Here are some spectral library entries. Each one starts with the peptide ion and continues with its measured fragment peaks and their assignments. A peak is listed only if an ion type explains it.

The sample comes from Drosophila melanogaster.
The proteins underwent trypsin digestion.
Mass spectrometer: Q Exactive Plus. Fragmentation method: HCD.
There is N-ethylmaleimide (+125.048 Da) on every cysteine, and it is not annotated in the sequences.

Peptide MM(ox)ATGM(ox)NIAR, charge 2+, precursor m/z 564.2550
996.461 <65> [y9];
932.463 <75> [y9-CH4SO];
849.425 <1000> [y8];
831.415 <75> [y8-H2O];
785.428 <488> [y8-CH4SO];
778.388 <450> [y7];
760.376 <27> [y7-H2O];
714.390 <177> [y7-CH4SO];
677.341 <335> [y6];
620.323 <35> [y5];
613.342 <117> [y6-CH4SO];
555.248 <95> [p-H2O 2+];
532.256 <374> [p-CH4SO 2+];
498.734 <162> [y9 2+];
489.730 <81> [y9-H2O 2+];
473.283 <63> [y4];
466.735 <114> [y9-CH4SO 2+];
451.169 <43> [b4];
425.216 <33> [y8 2+];
416.212 <34> [y8-H2O 2+];
389.698 <31> [y7 2+];
380.693 <31> [y7-H2O 2+];
359.242 <29> [y3];
350.121 <210> [b3];
332.110 <30> [b3-H2O];
320.128 <35> [internal M(ox)AT];
286.122 <103> [b3-CH4SO];
279.083 <784> [b2];
246.157 <148> [y2];
215.085 <308> [b2-CH4SO];
175.119 <178> [y1];
104.053 <481> [immonium M];
86.097 <173> [immonium L/I]
P(correct): 0.99

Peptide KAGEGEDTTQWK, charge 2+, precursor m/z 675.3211
1221.539 <422> [y11];
1203.528 <162> [b11];
1185.520 <25> [b11-H2O];
1175.529 <35> [a11];
1150.502 <462> [y10];
1133.478 <23> [y10-NH3];
1093.479 <57> [y9];
1017.449 <434> [b10];
999.436 <47> [b10-H2O];
964.438 <277> [y8];
907.418 <60> [y7];
889.396 <95> [b9];
871.376 <35> [b9-H2O];
788.344 <61> [b8];
778.375 <81> [y6];
687.295 <187> [b7];
666.808 <515> [p-NH3 2+];
666.315 <263> [p-H2O 2+];
663.347 <192> [y5];
572.267 <49> [b6];
562.300 <55> [y4];
461.252 <49> [y3];
445.210 <28> [y7-H2O 2+];
444.226 <38> [y3-NH3];
443.241 <33> [y3-H2O];
436.191 <22> [b9-H2O 2+];
386.204 <83> [b4];
369.177 <24> [b4-NH3];
368.193 <40> [b4-H2O];
333.193 <372> [y2];
316.167 <57> [y2-NH3];
315.181 <33> [y2-H2O];
258.109 <33> [internal AGE];
257.161 <28> [b3];
240.135 <35> [b3-NH3];
230.114 <82> [internal TQ];
200.140 <163> [b2];
187.071 <28> [internal GE];
183.113 <59> [b2-NH3];
182.129 <34> [b2-H2O];
159.092 <370> [immonium W];
147.113 <327> [y1];
130.087 <95> [y1-NH3];
129.103 <1000> [y1-H2O];
102.056 <48> [immonium E];
101.108 <102> [a1];
101.072 <48> [immonium Q]
P(correct): 0.99

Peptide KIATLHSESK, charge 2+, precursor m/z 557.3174
985.532 <219> [y9];
967.520 <53> [b9];
880.489 <74> [b8];
872.448 <548> [y8];
862.479 <17> [b8-H2O];
854.437 <48> [y8-H2O];
801.410 <109> [y7];
751.449 <12> [b7];
700.363 <55> [y6];
664.414 <35> [b6];
587.278 <99> [y5];
569.268 <21> [y5-H2O];
548.807 <217> [p-NH3 2+];
548.312 <148> [p-H2O 2+];
527.357 <16> [b5];
499.361 <16> [a5];
493.270 <63> [y9 2+];
484.265 <24> [b9 2+];
450.220 <85> [y4];
440.748 <31> [b8 2+];
436.728 <34> [y8 2+];
423.235 <23> [internal ATLH];
414.273 <11> [b4];
401.210 <12> [y7 2+];
363.188 <16> [y3];
345.177 <14> [y3-H2O];
313.224 <35> [b3];
296.197 <17> [b3-NH3];
285.229 <15> [a3];
242.187 <101> [b2];
234.145 <203> [y2];
225.160 <42> [b2-NH3];
224.176 <35> [b2-H2O];
216.135 <25> [y2-H2O];
214.192 <24> [a2];
185.128 <20> [internal IA];
147.113 <75> [y1];
130.087 <29> [y1-NH3];
129.103 <1000> [y1-H2O];
110.072 <31> [immonium H];
102.055 <19> [immonium E];
101.108 <103> [a1];
86.097 <50> [immonium L/I];
84.082 <465> [immonium K-NH3];
84.045 <10> [immonium E-H2O]
P(correct): 0.99

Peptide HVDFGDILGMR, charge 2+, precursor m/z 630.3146
1122.565 <128> [y10];
1023.493 <565> [y9];
908.467 <167> [y8];
761.397 <71> [y7];
589.350 <91> [y5];
352.163 <88> [b3];
237.135 <516> [b2];
209.140 <545> [a2];
175.119 <248> [y1];
120.081 <1000> [immonium F];
110.072 <758> [immonium H];
104.053 <67> [immonium M];
88.040 <97> [immonium D]
P(correct): 0.99

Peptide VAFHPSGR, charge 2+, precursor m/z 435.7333
700.353 <99> [y6];
553.284 <197> [y5];
536.263 <19> [y5-NH3];
455.240 <114> [b4];
427.245 <95> [a4];
416.225 <1000> [y4];
386.199 <264> [y7 2+];
356.173 <52> [internal AFH];
350.680 <278> [y6 2+];
319.172 <27> [y3];
285.135 <174> [internal FH];
277.146 <438> [y5 2+];
268.140 <30> [y5-H2O 2+];
257.140 <73> [internal FH-CO];
175.119 <88> [y1];
171.113 <196> [b2];
143.118 <148> [a2];
120.081 <493> [immonium F];
112.087 <29> [immonium R-NH3];
110.072 <486> [immonium H];
72.082 <305> [immonium V];
70.066 <425> [immonium P]
P(correct): 0.99